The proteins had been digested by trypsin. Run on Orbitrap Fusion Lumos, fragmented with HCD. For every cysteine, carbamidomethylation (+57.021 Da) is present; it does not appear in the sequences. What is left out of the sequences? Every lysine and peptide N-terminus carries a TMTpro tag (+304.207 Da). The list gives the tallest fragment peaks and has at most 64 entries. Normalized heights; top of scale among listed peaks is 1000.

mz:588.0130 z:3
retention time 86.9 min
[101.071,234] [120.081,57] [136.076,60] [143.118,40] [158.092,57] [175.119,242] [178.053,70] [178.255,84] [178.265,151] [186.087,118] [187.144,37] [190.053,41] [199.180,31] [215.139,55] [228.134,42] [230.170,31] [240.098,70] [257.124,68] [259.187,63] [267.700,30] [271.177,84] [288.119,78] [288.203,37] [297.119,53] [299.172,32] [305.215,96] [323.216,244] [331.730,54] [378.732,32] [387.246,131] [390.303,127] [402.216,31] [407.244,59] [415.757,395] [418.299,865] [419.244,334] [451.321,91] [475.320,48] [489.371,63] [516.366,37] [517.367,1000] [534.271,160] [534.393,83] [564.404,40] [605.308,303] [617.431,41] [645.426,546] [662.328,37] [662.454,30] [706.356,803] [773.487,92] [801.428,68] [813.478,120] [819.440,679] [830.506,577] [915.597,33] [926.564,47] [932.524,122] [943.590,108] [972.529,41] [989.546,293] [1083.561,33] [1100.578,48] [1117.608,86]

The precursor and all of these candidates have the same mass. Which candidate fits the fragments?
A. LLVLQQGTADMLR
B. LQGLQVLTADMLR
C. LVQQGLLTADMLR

The answer is LVQQGLLTADMLR, option C. Compare the matched b and y ions: 7 for A, 9 for B and 16 for C.

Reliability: firm, 99%
Interpreted peaks:
101.071 → Q immonium
158.092 → y1-NH3
175.119 → y1
186.087 → internal QG
187.144 → internal LT-CO
215.139 → internal LT
228.134 → internal VQ
257.124 → internal QQ
271.177 → y2-NH3
288.119 → internal TAD
288.203 → y2
299.172 → internal QGL
305.215 → intact tag
390.303 → a1
402.216 → y3-NH3
418.299 → b1
419.244 → y3
489.371 → a2
517.367 → b2
534.271 → y4
605.308 → y5
617.431 → a3
645.426 → b3
706.356 → y6
773.487 → b4
801.428 → y7-H2O
813.478 → b5-NH3
819.440 → y7
830.506 → b5
915.597 → a6
926.564 → b6-NH3
932.524 → y8
943.590 → b6
989.546 → y9
1100.578 → y10-NH3
1117.608 → y10